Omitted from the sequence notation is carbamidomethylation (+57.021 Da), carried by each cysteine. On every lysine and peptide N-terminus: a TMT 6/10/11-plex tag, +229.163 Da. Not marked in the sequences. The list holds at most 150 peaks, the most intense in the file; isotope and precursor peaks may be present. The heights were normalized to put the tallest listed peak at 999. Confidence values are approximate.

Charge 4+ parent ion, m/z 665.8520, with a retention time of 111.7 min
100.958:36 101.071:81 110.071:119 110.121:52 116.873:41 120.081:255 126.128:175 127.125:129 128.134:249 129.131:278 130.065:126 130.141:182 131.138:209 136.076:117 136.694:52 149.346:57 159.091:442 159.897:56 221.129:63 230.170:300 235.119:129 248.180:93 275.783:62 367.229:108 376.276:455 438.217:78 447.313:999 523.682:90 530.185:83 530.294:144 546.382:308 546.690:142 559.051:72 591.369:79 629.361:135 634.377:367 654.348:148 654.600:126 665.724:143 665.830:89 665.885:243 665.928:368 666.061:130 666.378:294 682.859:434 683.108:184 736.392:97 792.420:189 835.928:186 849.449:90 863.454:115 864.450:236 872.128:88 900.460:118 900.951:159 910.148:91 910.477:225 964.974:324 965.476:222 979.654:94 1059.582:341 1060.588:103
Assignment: HYVYGPIPHTFEEEWVAK
Probability: 99%
Molecular formula: C122[13C]8H184N26[15N]2O32
Theoretical neutral mass: 2659.3841 Da
Precursor error: -1.9 ppm
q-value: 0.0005
Species: Felis catus
Measured neutral mass: 2659.379 Da
Explained peaks:
  447.313 y2
  376.276 y1
  159.091 W immonium
  1059.582 b7
  964.974 b14(2+)
  546.382 y3
  230.170 whole tag
  129.131 reporter ion
  120.081 F immonium
  128.134 reporter ion
  965.476 b14(2+)+i
  131.138 reporter ion
  792.420 b4
  835.928 b12(2+)
  130.141 reporter ion
  126.128 reporter ion
  530.294 b2
  629.361 b3
  235.119 internal PH
  127.125 reporter ion
  110.071 H immonium
  900.460 b13(2+)
  136.076 Y immonium
  367.229 b1
  1060.588 b7+i
  849.449 b5

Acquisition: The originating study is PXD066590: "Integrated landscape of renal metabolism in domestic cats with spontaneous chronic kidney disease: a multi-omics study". The sample originates from Felis catus. Experimental condition: material: kidney medulla. enzyme=trypsin. Note that the instrument was Orbitrap Fusion Lumos.